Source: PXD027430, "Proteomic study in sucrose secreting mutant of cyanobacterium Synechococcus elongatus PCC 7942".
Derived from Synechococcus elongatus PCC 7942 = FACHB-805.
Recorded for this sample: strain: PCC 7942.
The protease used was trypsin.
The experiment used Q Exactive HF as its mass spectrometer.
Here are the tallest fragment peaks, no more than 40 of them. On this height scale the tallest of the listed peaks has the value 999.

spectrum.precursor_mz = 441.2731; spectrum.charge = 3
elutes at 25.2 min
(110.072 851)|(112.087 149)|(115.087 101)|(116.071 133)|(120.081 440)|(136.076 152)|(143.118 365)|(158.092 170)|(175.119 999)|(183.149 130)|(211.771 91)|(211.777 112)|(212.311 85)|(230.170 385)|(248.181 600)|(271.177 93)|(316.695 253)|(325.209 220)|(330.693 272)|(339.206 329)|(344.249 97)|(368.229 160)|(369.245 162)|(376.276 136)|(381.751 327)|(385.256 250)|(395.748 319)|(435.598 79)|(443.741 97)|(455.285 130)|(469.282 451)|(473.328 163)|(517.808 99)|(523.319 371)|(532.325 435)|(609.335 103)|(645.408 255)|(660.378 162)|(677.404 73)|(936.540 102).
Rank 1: [TMT6plex]-RPGHIFPLR, probability 0.99
Elemental formula: C59[13C]4H101N18[15N]O12
Calculated monoisotopic mass: 1320.7982 Da
Order not fixed by the main ion series: P2-H4
What each peak is:
(110.072 851) <imm(H)>|(112.087 149) <imm(R-NH3)>|(115.087 101) <?>|(116.071 133) <?>|(120.081 440) <imm(F)>|(136.076 152) <?>|(143.118 365) <?>|(158.092 170) <y1-NH3>|(175.119 999) <y1>|(183.149 130) <?>|(211.771 91) <?>|(211.777 112) <?>|(212.311 85) <?>|(230.170 385) <tag ion>|(248.181 600) <?>|(271.177 93) <y2-NH3>|(316.695 253) <?>|(325.209 220) <?>|(330.693 272) <b4-NH3^2+>|(339.206 329) <b4^2+>|(344.249 97) <?>|(368.229 160) <y3-NH3>|(369.245 162) <?>|(376.276 136) <?>|(381.751 327) <?>|(385.256 250) <y3>|(395.748 319) <b5^2+>|(435.598 79) <parent-NH3^3+>|(443.741 97) <?>|(455.285 130) <?>|(469.282 451) <b6^2+>|(473.328 163) <?>|(517.808 99) <b7^2+>|(523.319 371) <b3-NH3>|(532.325 435) <y4>|(609.335 103) <?>|(645.408 255) <y5>|(660.378 162) <b4-NH3>|(677.404 73) <b4>|(936.540 102) <y8>.